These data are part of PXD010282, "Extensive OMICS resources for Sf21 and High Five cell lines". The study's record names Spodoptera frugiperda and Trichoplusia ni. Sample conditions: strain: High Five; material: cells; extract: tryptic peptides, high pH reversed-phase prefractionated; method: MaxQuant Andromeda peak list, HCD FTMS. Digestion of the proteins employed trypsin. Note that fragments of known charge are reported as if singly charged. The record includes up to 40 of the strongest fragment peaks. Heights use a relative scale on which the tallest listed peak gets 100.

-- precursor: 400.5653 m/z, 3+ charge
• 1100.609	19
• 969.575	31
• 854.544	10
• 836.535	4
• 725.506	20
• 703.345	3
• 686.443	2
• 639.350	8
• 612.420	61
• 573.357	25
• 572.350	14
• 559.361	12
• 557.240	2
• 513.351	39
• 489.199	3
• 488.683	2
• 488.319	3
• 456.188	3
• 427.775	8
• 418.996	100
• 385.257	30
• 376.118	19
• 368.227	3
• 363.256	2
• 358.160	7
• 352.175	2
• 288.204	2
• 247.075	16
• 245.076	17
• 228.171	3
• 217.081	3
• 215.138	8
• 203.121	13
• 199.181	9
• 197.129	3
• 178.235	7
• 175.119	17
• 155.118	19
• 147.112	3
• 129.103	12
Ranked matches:
* VMDEIVKPLR	0.99
Chemical formula: C53H94N14O15S
Theoretical neutral mass: 1198.6744 Da
Error: -0.3 ppm
Bond coverage: 9 of 9
Fragment assignments:
• 1100.609	19 [y9]
• 969.575	31 [y8]
• 854.544	10 [y7]
• 836.535	4 [y7-H2O]
• 725.506	20 [y6]
• 703.345	3 [?]
• 686.443	2 [?]
• 639.350	8 [?]
• 612.420	61 [y5]
• 573.357	25 [?]
• 572.350	14 [?]
• 559.361	12 [?]
• 557.240	2 [?]
• 513.351	39 [y4]
• 489.199	3 [int. MDEI]
• 488.683	2 [?]
• 488.319	3 [?]
• 456.188	3 [?]
• 427.775	8 [y7^2+]
• 418.996	100 [?]
• 385.257	30 [y3]
• 376.118	19 [int. MDE]
• 368.227	3 [y3-NH3]
• 363.256	2 [y6^2+]
• 358.160	7 [int. DEI]
• 352.175	2 [?]
• 288.204	2 [y2]
• 247.075	16 [int. MD]
• 245.076	17 [int. DE]
• 228.171	3 [int. VK]
• 217.081	3 [int. DE-CO]
• 215.138	8 [?]
• 203.121	13 [a2]
• 199.181	9 [?]
• 197.129	3 [?]
• 178.235	7 [?]
• 175.119	17 [y1]
• 155.118	19 [?]
• 147.112	3 [?]
• 129.103	12 [?]